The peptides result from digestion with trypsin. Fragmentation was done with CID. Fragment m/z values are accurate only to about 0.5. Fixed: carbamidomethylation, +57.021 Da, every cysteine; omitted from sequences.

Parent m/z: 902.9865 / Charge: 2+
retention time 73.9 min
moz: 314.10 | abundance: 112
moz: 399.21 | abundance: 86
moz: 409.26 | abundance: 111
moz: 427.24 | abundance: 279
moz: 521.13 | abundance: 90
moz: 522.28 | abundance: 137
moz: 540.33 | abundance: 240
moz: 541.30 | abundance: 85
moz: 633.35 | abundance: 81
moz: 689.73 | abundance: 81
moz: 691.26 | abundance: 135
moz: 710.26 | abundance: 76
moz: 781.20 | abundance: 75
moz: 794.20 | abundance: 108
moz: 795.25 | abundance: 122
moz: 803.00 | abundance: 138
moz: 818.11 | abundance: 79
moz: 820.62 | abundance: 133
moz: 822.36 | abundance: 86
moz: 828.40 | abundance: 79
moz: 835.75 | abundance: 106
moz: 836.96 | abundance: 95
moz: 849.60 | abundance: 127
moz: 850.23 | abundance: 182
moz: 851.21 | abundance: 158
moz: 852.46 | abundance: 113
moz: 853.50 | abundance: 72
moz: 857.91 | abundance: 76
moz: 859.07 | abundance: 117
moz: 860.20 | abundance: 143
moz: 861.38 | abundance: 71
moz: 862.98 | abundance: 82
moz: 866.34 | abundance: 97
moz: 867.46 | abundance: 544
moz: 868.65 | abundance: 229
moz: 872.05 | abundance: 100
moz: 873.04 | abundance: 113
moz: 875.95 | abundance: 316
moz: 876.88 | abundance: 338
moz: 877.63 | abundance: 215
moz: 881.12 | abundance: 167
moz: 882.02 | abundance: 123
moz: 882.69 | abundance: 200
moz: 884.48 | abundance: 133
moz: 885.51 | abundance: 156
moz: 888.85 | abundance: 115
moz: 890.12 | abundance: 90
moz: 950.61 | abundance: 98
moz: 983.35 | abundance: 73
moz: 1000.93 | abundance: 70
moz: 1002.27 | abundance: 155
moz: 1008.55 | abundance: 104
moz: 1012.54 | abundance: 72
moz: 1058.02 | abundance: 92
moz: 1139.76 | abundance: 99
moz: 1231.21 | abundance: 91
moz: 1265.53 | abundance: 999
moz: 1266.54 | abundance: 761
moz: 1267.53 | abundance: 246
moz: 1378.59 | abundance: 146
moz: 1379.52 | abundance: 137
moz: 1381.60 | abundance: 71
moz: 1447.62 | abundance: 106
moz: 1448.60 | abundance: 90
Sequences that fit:
1. SILIIPNAMAADSGLYR (99%)
Chemical formula: C80H133N21O24S
Error: +1.7 ppm
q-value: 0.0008
Precursor neutral mass: 1803.958 Da
Order not shown by the fragments: S1-I2, P6-A8, D12-R17
Assigned peaks:
y6: 710.26
y7: 781.20
y8: 852.46
y9: 983.35
y12: 1265.53
y12++: 633.35
y13: 1378.59
y13++: 689.73
y15++: 803.00
b3: 314.10
b4: 427.24
b5: 540.33
b8: 822.36
b4-H2O: 409.26
b5-H2O: 522.28
a4: 399.21
b5 M+1: 541.30
y8 M+1: 853.50
y12 M+1: 1266.54
y13 M+1: 1379.52